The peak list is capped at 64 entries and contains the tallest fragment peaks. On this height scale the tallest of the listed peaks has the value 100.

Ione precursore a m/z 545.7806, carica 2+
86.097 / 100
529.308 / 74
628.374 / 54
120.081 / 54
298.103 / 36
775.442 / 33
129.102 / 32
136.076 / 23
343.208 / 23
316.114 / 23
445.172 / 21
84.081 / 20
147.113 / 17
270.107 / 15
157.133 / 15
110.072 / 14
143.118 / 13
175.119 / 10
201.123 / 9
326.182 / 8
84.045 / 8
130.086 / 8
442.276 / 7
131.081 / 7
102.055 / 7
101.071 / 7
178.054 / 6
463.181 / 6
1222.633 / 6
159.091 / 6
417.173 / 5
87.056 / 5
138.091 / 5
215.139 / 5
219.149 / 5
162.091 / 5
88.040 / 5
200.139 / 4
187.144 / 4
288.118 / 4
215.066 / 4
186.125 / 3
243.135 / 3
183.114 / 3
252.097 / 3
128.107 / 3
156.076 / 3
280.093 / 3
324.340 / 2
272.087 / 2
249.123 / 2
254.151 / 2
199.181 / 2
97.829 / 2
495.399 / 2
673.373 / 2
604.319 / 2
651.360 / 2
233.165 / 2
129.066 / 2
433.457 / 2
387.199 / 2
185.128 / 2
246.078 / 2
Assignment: (+27.99)-EGTFVSVPAR
Assignment confidence: 85%
Molecular formula: C48H75N13O16 | Mass error: +1.1 ppm | Intensity explained: 49% | Backbone bonds with an ion: 7 of 9 | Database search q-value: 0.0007 | Neutral mass: 1089.547 Da
Fragment matches: {"imm(E-H2O)": 84.05, "imm(E)": 102.06, "imm(F)": 120.08, "y1": 175.12, "b2": 215.07, "TF internal": 249.12, "a3": 288.12, "b3-H2O": 298.10, "b3": 316.11, "y3-NH3": 326.18, "y3": 343.21, "y4": 442.28, "b4-H2O": 445.17, "b4": 463.18, "y5": 529.31, "y6": 628.37, "y7": 775.44}

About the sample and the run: The biological material was derived from Flavobacterium johnsoniae. Experimental condition: strain: CJ1827 (streptomycin-resistant derivative of ATCC 17061); material: cell lysate; medium: Casitone Yeast Extract (CYE); extract: anti-GFP co-immunoprecipitation after DSSO cross-linking. Protease used: trypsin. Spectra were acquired on Q Exactive Plus. Charge deconvolution was applied to those fragments whose charge was readable.